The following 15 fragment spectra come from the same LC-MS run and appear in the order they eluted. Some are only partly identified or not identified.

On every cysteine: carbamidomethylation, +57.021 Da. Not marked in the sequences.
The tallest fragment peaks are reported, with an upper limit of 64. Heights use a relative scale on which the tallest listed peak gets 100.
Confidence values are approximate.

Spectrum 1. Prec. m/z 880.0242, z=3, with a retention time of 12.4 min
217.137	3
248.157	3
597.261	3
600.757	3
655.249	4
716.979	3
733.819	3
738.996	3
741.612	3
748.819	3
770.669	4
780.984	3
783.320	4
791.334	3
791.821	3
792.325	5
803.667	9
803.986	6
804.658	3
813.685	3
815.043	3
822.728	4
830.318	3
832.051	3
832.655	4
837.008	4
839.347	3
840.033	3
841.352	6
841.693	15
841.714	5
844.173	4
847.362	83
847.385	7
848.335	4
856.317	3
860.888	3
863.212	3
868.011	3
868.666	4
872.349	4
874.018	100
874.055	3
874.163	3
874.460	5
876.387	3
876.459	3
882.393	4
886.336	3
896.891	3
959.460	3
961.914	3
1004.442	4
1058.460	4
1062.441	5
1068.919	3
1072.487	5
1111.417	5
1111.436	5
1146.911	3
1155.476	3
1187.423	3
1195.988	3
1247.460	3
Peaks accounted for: 874.02 is precursor-18^3 | 847.36 is precursor-98^3 | 1111.44 is y18^2 | 1062.44 is y18-98^2 | 837.01 is y21^3 | 655.25 is b11^2 | 848.34 is b14^2 | 872.35 is y7 | 791.33 is y13^2 | 248.16 is y2 | 600.76 is y10^2 | 839.35 is b14-18^2 | 1195.99 is y20-17^2 | 733.82 is y12^2 | 1155.48 is y20-98^2 | 1187.42 is b20-17^2
ID: ETSVS(ph)KEDTDHEEKAS(ph)NEDVTK (confidence 35%) / ETSVSKEDT(ph)DHEEKAS(ph)NEDVTK (confidence 35%) / ETSVS(ph)KEDTDHEEKASNEDVT(ph)K (confidence 10%) / ETSVSKEDT(ph)DHEEKASNEDVT(ph)K (confidence 10%)
Protein's organism: Homo sapiens

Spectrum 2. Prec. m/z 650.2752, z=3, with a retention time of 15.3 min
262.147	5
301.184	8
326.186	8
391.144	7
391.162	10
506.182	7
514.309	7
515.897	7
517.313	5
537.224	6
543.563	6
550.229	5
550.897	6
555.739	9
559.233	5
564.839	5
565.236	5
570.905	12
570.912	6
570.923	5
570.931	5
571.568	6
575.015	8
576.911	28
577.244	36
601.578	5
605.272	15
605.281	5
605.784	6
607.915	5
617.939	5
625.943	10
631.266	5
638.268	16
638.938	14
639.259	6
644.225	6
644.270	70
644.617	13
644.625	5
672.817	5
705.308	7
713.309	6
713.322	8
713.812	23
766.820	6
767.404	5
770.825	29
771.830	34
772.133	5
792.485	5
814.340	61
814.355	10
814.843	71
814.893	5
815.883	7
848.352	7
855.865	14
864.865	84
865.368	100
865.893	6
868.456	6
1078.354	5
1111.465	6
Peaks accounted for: 865.37 is y15^2 isotope | 864.87 is y15^2 | 814.84 is y14^2 isotope | 644.27 is precursor-18^3 | 814.34 is y14^2 | 577.24 is y15^3 isotope | 770.83 is y13^2 | 576.91 is y15^3 | 605.27 is y10^2 | 855.87 is y15-18^2 | 391.16 is b4-18 | 555.74 is y9^2 | 301.18 is y3 | 326.19 is y6^2 | 506.18 is b5-18 | 391.14 is int. TSDS | 514.31 is y5 | 713.31 is y12^2 | 631.27 is y16^3
ID: GYTSDSEVY(ph)TDHGRPGK (confidence 99%)
Protein's organism: Homo sapiens
Stretches of unproven order: S6-E7, Y9-D11, G13-R14, P15-K17

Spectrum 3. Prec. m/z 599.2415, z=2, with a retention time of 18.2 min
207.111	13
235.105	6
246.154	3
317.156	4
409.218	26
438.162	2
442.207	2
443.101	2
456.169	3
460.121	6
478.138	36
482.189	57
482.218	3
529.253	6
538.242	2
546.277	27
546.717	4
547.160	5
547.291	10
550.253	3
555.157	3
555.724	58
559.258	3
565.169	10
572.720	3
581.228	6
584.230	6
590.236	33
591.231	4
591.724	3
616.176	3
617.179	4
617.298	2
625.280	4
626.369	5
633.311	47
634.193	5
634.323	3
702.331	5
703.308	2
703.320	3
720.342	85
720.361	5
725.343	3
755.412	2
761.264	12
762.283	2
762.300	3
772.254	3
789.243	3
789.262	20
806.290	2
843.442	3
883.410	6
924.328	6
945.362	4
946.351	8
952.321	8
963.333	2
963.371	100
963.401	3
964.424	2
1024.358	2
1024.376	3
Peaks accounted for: 963.37 is y7 | 720.34 is y6 | 555.72 is y8^2 | 482.19 is y7^2 | 633.31 is y5 | 478.14 is b3 | 590.24 is precursor-18^2 | 546.28 is y4 | 409.22 is y3 | 789.26 is b6 | 207.11 is a2 | 761.26 is a6 | 565.17 is b4 | 946.35 is y7-17 | 952.32 is b7 | 529.25 is y4-17 | 235.11 is b2 | 460.12 is b3-18 | 924.33 is a7 | 547.16 is b4-18 | 634.19 is b5-18 | 702.33 is y6-18 | 546.72 is y8-18^2 | 945.36 is y7-18 | 317.16 is y5^2 | 703.32 is y6-17 | 246.15 is y2 | 550.25 is precursor-98^2 | 555.16 is int. Y(ph)SSH
ID: SFY(ph)SSHYAR (confidence 99%)
Protein's organism: Homo sapiens
Stretches of unproven order: A8-R9

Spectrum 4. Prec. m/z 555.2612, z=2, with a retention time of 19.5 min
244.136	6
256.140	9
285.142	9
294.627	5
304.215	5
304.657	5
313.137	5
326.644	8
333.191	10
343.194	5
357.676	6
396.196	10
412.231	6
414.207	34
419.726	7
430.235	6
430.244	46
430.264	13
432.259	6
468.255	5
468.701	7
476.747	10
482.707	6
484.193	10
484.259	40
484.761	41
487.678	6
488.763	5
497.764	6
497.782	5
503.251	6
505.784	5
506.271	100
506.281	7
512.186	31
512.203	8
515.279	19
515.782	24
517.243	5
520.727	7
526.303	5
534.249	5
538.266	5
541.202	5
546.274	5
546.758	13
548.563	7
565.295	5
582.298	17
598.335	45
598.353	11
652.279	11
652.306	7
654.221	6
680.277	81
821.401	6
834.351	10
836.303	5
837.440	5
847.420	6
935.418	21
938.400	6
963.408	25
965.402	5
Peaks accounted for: 506.27 is precursor-98^2 | 680.28 is b6 | 430.24 is y3 | 598.34 is y5 | 484.26 is y4-17 | 414.21 is b4-98 | 512.19 is b4 | 963.41 is b8 | 935.42 is a8 | 582.30 is b6-98 | 652.28 is a6 | 484.19 is a4 | 333.19 is y2 | 412.23 is y3-18
ID: SRTS(ph)PAPWK (confidence 85%) / SRT(ph)SPAPWK (confidence 10%)
Protein's organism: Homo sapiens
Stretches of unproven order: S1-S4, P5-A6

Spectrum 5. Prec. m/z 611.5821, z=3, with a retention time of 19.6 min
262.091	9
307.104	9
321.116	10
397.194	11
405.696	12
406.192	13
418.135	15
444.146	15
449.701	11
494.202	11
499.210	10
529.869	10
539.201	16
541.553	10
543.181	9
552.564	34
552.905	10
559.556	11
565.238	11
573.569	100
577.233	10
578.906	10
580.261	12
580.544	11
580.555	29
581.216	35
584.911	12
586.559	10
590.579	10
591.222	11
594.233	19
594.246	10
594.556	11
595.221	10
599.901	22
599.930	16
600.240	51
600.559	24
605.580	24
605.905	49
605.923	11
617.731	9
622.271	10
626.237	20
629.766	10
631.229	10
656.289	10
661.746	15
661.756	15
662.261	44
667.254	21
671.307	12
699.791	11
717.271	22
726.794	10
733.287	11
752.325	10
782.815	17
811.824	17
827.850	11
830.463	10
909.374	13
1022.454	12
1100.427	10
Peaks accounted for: 573.57 is y14^3 | 605.91 is precursor-17^3 | 605.58 is precursor-18^3 | 717.27 is y11-17^2 | 626.24 is y9^2 | 782.82 is y12^2 | 661.76 is y10^2 | 671.31 is y5 | 494.20 is b5-17 | 565.24 is b6-17 | 594.25 is y9-64^2 | 617.73 is y9-17^2
ID: NPGNQAAY(ph)EHFETM(ox)K (confidence 90%)
Protein's organism: Homo sapiens
Stretches of unproven order: P2-G3, N4-Q5, A7-H10, F11-K15

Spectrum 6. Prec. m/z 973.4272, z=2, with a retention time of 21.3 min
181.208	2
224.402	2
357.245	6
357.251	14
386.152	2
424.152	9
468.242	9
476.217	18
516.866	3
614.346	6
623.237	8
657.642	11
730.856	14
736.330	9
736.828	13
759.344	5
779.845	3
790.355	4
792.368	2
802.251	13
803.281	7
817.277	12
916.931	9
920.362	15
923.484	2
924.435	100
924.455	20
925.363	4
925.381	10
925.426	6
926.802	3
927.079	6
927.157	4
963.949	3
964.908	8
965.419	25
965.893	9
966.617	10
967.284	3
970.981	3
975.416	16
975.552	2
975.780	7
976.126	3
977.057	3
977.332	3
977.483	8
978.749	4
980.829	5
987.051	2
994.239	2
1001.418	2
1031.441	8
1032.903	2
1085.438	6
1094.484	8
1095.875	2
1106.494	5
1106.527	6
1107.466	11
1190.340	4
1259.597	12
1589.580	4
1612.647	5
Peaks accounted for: 924.44 is precursor-98^2 | 357.25 is y3 | 802.25 is b7 | 1259.60 is y12 | 964.91 is precursor-17^2 | 614.35 is y6 | 1589.58 is b15 | 386.15 is a3
ID: VAY(ph)EGSDSEKGEGAEPLK (confidence 30%) / VAYEGS(ph)DSEKGEGAEPLK (confidence 30%)

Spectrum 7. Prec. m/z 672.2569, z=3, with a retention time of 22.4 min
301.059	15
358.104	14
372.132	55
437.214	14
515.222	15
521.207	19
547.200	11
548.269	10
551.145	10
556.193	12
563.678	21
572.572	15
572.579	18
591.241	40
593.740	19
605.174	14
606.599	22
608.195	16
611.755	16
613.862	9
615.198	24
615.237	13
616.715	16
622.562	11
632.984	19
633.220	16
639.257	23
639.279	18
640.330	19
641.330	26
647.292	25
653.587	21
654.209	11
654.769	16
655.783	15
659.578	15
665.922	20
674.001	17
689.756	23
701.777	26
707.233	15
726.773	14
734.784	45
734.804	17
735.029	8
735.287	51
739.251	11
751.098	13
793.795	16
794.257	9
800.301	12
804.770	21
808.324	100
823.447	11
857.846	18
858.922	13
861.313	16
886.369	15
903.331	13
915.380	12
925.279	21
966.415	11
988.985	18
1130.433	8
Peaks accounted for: 808.32 is y13^2 | 372.13 is a3 | 735.29 is y12^2 isotope | 734.78 is y12^2 | 857.85 is y14^2 | 654.77 is y11^2 | 707.23 is b5 | 886.37 is y15^2 | 301.06 is b2 | 547.20 is b4 | 794.26 is b6
ID: Y(ph)GVFCSGHNEAVSHY(ph)K (confidence 85%)
Protein's organism: Homo sapiens
Stretches of unproven order: G7-K16

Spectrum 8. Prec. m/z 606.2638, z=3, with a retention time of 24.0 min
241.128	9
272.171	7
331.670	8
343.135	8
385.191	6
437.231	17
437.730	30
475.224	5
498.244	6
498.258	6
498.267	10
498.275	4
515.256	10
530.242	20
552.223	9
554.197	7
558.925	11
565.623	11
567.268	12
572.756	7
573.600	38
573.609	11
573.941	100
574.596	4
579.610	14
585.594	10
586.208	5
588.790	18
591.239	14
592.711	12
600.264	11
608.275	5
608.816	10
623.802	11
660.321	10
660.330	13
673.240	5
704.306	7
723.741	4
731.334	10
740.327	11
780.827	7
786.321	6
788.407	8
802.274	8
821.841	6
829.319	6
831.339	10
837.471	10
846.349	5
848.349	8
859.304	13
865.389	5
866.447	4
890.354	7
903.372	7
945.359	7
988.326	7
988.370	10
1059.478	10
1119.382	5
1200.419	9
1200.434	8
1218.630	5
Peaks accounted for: 530.24 is b10-98^2 | 588.79 is y10^2 | 437.23 is y7^2 | 660.33 is y5 | 573.61 is precursor-98^3 | 600.26 is precursor-18^3 | 731.33 is b7-98 | 1059.48 is b10-98 | 241.13 is b2-17 | 903.37 is b9-98 | 554.20 is b4 | 829.32 is b7 | 821.84 is b14^2 | 846.35 is b8-98
ID: TRT(ph)DSTSDGRPAWMR (confidence 50%) / T(ph)RTDSTSDGRPAWMR (confidence 25%) / TRTDS(ph)TSDGRPAWMR (confidence 20%)
Protein's organism: Homo sapiens

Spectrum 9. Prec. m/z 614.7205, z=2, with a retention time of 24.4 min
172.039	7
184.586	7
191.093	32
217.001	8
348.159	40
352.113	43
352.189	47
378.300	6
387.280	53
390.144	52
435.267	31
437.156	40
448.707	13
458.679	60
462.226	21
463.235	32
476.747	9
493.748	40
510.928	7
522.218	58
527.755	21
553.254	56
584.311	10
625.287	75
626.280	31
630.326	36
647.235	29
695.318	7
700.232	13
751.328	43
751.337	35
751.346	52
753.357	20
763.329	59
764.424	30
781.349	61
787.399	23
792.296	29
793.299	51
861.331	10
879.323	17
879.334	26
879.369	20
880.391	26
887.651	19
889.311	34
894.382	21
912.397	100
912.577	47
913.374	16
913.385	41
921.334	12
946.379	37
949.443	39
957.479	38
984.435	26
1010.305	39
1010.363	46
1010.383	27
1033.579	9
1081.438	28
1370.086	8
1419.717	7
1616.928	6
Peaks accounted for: 912.40 is y8-98 | 625.29 is y5 | 781.35 is y7-98 | 522.22 is y9-98^2 | 1010.36 is y8 | 437.16 is b4 | 792.30 is y6 | 462.23 is y4 | 879.32 is y7 | 861.33 is y7-18
ID: SMMSS(ph)YTADR (confidence 90%) / SMMS(ph)SYTADR (confidence 5%)
Protein's organism: Homo sapiens
Stretches of unproven order: S1-M2, T7-R10

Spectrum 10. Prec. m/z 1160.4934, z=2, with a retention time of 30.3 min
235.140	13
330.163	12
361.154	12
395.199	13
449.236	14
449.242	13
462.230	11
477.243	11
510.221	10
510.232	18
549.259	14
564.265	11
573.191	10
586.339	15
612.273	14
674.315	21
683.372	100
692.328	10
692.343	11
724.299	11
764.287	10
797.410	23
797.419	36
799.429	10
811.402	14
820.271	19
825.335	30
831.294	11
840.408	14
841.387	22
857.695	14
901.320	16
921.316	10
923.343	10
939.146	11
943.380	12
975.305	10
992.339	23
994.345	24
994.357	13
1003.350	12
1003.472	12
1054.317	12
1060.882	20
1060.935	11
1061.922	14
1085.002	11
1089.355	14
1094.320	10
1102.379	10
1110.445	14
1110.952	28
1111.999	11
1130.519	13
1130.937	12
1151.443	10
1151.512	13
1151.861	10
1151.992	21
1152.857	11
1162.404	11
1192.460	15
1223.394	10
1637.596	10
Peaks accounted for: 683.37 is y6 | 797.42 is y7 | 992.34 is b8 | 1151.99 is precursor-17^2 | 820.27 is b6 | 1192.46 is b10 | 330.16 is b3 | 921.32 is b7 | 573.19 is b4 | 1637.60 is b14
ID: SLEY(ph)CSTASIDSENPPDLNK (confidence 90%)
Protein's organism: Homo sapiens
Stretches of unproven order: S1-E3, C5-S6, S9-I10, D11-E13, P15-K20

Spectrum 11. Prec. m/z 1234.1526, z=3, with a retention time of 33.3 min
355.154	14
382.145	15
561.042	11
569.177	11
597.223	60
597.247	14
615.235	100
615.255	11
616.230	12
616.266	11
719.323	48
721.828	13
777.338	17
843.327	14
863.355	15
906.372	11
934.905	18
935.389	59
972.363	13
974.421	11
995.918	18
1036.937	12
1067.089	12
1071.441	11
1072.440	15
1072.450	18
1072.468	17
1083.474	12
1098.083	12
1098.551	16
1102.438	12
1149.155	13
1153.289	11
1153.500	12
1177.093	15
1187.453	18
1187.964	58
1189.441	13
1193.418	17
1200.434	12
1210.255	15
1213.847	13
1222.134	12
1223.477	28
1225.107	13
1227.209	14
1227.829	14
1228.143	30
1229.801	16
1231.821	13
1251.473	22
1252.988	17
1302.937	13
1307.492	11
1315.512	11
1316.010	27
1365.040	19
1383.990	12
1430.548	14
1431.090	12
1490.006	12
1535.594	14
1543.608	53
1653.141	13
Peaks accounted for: 615.24 is b7 | 597.22 is b7-18 | 1543.61 is y28^2 | 719.32 is y13^2 | 1228.14 is precursor-18^3 | 1316.01 is y24^2 isotope | 1251.47 is y23^2 | 1365.04 is y25^2 | 1072.44 is b11 isotope | 843.33 is b9 | 972.36 is b10 | 1036.94 is y20^2 | 1071.44 is b11 | 906.37 is y17^2 | 1315.51 is y24^2
ID: (pyro)-QGSGSSQPMEVQEGY(ph)GFGSGDDPY(ph)SSAEPHVSGVK (confidence 85%)
Protein's organism: Homo sapiens
Stretches of unproven order: Q1-Q7, P8-M9, E13-Y15, G16-G18, S19-D22, P23-K35

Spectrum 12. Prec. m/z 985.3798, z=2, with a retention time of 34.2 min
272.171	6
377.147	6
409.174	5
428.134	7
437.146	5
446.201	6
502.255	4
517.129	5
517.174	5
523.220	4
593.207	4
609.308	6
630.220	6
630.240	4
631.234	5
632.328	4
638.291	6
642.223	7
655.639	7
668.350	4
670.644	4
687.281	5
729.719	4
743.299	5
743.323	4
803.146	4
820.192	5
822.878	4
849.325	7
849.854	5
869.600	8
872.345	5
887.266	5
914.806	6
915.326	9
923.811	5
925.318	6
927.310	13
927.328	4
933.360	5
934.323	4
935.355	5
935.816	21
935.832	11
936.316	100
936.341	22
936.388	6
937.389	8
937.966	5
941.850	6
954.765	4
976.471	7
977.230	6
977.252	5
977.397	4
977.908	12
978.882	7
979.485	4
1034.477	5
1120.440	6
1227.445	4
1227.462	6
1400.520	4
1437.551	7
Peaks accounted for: 1437.55 is y11 | 272.17 is y2 | 630.22 is y4 | 936.39 is precursor-98^2 | 872.35 is y6 | 743.32 is y5 | 934.32 is b9-17 | 1227.45 is b11
ID: DASMQDSDTFEIY(ph)DPR (confidence 90%)
Protein's organism: Homo sapiens
Stretches of unproven order: D1-Q5, D6-F10, Y13-D14, P15-R16

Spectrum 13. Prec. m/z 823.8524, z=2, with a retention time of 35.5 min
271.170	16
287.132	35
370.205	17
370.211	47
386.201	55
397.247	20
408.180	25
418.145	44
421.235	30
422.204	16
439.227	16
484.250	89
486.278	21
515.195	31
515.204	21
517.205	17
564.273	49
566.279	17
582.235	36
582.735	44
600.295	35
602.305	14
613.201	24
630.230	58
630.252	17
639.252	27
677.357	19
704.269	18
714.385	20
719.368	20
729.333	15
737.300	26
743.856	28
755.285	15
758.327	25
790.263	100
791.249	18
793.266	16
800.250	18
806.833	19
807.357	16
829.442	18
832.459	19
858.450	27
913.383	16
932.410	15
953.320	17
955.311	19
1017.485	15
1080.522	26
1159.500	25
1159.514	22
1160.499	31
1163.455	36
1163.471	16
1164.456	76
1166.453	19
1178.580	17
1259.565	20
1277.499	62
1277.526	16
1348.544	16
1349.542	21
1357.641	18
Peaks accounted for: 790.26 is y5 | 484.25 is b5 | 1277.50 is y9 | 630.23 is y4 | 564.27 is b6-17 | 370.21 is b4 | 418.15 is y2 | 582.74 is y8^2 isotope | 1163.46 is y8 | 582.24 is y8^2 | 639.25 is y9^2 | 758.33 is y12-17^2 | 613.20 is y4-17 | 1349.54 is y10 isotope | 677.36 is b7-17 | 953.32 is y6 | 630.25 is y9-18^2 | 1348.54 is y10 | 1017.49 is b9
ID: NALANPLYCPDY(ph)R (confidence 99%)
Protein's organism: Homo sapiens
Stretches of unproven order: N1-L3, P6-L7, P10-D11, Y12-R13

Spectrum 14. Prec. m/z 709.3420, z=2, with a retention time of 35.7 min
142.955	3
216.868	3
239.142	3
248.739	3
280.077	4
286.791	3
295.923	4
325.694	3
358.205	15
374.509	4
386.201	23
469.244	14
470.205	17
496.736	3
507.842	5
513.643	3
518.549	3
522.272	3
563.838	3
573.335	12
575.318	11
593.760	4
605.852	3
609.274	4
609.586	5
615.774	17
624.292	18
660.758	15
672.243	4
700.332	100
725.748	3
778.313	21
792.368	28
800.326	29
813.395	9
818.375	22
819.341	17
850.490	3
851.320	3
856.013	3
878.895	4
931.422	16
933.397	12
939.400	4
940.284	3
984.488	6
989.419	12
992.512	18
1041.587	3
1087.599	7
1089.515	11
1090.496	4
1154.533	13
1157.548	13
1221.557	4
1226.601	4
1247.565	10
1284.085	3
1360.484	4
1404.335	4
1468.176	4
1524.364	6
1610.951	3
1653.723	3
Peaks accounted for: 700.33 is precursor-18^2 | 800.33 is y6-18 | 386.20 is b5 | 624.29 is y11^2 | 615.77 is y11-17^2 | 470.21 is int. LY(ph)I | 931.42 is y7 | 469.24 is b6-18 | 575.32 is y5 | 1089.52 is y9 | 1247.57 is y11
ID: GLGTGTLY(ph)IAESR (confidence 90%)
Protein's organism: Homo sapiens
Stretches of unproven order: G1-L2, G3-T4, L7-Y8, I9-R13

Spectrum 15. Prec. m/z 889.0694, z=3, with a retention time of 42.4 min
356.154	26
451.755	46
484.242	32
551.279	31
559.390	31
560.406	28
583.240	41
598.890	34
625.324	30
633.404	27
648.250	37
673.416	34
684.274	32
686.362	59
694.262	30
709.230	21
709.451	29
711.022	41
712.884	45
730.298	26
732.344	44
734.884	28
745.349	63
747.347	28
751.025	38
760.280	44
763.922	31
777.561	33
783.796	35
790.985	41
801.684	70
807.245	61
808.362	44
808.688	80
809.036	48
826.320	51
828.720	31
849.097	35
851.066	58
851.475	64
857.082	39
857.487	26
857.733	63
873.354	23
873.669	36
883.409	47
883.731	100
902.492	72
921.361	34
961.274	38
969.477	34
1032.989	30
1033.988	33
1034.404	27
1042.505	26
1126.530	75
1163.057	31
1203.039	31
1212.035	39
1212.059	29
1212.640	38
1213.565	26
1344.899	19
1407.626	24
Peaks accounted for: 902.49 is y8 | 883.41 is precursor-17^3 | 451.76 is y8^2 | 808.36 is y22^3 | 583.24 is b6-18 | 1212.04 is y22^2 | 648.25 is b12^2 | 559.39 is y5 | 1203.04 is y22-18^2 | 763.92 is y13^2 | 1163.06 is y22-98^2 | 1032.99 is y18^2 | 730.30 is b7 | 873.35 is b16-18^2
ID: EIGDGEEGS(ph)GQRPEEIPMDLTVVK (confidence 90%)
Protein's organism: Homo sapiens
Stretches of unproven order: E1-I2, G3-E6, G8-Q11, P13-I16, P17-D19, L20-K24

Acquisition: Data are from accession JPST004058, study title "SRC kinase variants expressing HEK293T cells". Sample species: Homo sapiens. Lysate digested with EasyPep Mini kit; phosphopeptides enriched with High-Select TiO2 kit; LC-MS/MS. Recorded for this sample: strain: HEK293T; material: cell lysate; extract: TiO2 phosphopeptide enrichment. The proteins had been digested by trypsin.